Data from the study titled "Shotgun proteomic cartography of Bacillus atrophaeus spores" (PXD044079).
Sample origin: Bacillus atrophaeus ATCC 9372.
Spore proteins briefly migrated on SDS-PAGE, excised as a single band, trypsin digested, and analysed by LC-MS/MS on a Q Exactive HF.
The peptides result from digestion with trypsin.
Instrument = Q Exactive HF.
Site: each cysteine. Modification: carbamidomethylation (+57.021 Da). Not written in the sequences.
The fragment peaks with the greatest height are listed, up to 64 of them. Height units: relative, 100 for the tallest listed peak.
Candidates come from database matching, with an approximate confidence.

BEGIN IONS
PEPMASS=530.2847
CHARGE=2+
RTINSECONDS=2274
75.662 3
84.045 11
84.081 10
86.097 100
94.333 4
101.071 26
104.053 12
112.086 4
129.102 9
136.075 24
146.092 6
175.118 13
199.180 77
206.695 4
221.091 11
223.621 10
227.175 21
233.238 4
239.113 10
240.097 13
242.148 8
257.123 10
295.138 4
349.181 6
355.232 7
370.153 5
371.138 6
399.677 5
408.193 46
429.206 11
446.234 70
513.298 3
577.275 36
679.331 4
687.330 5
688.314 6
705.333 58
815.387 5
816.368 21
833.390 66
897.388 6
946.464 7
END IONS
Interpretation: IIQQMPSSR (very high, 99%)
Molecular formula: C44H78N14O14S; Theoretical neutral mass: 1058.5543 Da; Backbone bonds with an ion: 6 of 8; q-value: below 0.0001; From protein: OxdC1 (BATR1942_09125, A0ABM5LXZ9); Protein positions: 4-12; Precursor neutral mass: 1058.555 Da; Order not fixed by the main ion series: none
Identified fragments: y1 (175.12); y3 (349.18); y4 (446.23); y4(2+) (223.62); y5 (577.28); y6 (705.33); y7 (833.39); b2 (227.18); b3 (355.23); y4-17 (429.21); y7-18 (815.39); y7-17 (816.37); y7-18(2+) (408.19); a2 (199.18); int(IQ) (242.15); int(QQ) (257.12); immonium Q-17 (84.05); immonium L/I (86.10); immonium Q (101.07); immonium M (104.05); immonium R-17 (112.09)